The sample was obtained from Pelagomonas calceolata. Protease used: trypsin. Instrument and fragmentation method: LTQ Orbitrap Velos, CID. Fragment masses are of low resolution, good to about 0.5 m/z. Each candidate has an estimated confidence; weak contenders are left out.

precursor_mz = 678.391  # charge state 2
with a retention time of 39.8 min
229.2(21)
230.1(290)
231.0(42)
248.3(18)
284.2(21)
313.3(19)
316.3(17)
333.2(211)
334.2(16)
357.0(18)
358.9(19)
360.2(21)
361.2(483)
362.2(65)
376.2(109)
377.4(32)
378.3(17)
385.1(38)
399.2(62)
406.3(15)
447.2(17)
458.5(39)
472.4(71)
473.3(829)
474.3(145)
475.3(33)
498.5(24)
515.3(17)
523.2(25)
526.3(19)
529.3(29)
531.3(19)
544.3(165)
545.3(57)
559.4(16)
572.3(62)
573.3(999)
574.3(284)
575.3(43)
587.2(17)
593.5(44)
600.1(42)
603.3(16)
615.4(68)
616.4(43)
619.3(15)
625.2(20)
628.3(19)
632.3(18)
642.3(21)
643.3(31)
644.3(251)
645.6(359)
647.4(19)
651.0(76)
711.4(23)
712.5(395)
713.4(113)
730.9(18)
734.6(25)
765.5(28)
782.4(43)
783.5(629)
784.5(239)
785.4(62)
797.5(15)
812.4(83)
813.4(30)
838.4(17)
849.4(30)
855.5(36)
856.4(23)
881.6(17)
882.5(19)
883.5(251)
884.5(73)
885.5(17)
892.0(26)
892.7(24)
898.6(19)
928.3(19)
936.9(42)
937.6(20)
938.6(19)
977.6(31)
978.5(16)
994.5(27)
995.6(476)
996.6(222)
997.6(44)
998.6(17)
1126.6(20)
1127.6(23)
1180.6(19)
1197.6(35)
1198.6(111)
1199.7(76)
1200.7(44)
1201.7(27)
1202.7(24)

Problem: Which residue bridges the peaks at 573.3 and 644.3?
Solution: Subtraction gives 71.0, which matches the residue mass of alanine (A) (71.0).

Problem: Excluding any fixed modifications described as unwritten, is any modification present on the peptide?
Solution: The answer is yes: a TMT 6/10/11-plex tag on the N-terminus and a TMT 6/10/11-plex tag on K9.

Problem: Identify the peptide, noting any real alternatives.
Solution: (tmt)-MPDAPAAPK(tmt)
How sure: near certain, 99%
Other contenders: none in contention

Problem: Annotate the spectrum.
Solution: 333.2 a1; 361.2 b1; 362.2 b1 13C; 376.2 y1; 377.4 y1 13C; 473.3 y2; 474.3 y2 13C; 544.3 y3; 573.3 b3; 574.3 b3 13C; 615.4 y4; 644.3 b4; 712.5 y5; 713.4 y5 13C; 765.5 y6-H2O; 783.5 y6; 784.5 y6 13C; 812.4 b6; 813.4 b6 13C; 883.5 b7; 884.5 b7 13C; 977.6 y8-H2O; 978.5 y8-H2O 13C; 995.6 y8; 996.6 y8 13C